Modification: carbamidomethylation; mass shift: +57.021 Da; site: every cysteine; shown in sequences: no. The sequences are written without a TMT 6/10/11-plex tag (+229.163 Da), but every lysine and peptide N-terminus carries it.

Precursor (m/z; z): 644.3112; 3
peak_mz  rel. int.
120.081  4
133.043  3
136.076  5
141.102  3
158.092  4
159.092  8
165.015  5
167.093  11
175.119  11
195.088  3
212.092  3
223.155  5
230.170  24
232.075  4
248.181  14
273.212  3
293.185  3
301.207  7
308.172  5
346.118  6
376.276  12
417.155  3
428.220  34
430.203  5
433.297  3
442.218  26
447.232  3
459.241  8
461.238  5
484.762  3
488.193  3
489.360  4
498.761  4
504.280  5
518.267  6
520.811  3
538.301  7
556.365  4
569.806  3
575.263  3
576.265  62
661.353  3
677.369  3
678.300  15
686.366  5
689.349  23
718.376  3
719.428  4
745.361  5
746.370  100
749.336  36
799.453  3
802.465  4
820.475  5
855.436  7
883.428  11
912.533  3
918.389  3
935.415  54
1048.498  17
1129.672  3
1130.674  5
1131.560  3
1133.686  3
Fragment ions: 133.04 (Imm-C(cam)); 158.09 (y1-NH3); 159.09 (Imm-W); 167.09 (int GH-CO); 175.12 (y1); 195.09 (int GH); 230.17 (cleaved tag); 232.08 (int AC); 273.21 (a1); 301.21 (b1); 308.17 (int LGH); 346.12 (int CAN); 417.16 (int ACAN); 430.20 (y4-NH3); 442.22 (b6^2); 447.23 (y4); 461.24 (b2); 498.76 (b7^2); 518.27 (y5); 576.27 (b3); 661.35 (a4); 678.30 (y6); 689.35 (b4); 718.38 (a5); 746.37 (b5); 749.34 (y7); 855.44 (a6); 883.43 (b6); 918.39 (y8-NH3); 935.42 (y8); 1048.50 (y9)
Leading candidate: ACDLGHIWACANASR (confidence 99%)
Modifications: only the fixed ones | Elemental formula: C78[13C]4H128N25[15N]O24S2 | Precursor error: -1.2 ppm | Backbone bonds with an ion: 12 of 14 | Protein's organism: Homo sapiens | Order taken from the database: N12-S14

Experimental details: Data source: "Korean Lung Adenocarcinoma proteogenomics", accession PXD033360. Sample source (organism): Homo sapiens. Experimental condition: material: lung tissue; clinical group: never-smoker lung adenocarcinoma without EGFR or ALK alteration; extract: tryptic peptides, high-pH reversed-phase fraction, global proteome; fraction: 3. The digesting enzyme was trypsin. Instrument: Q Exactive; fragmentation: HCD.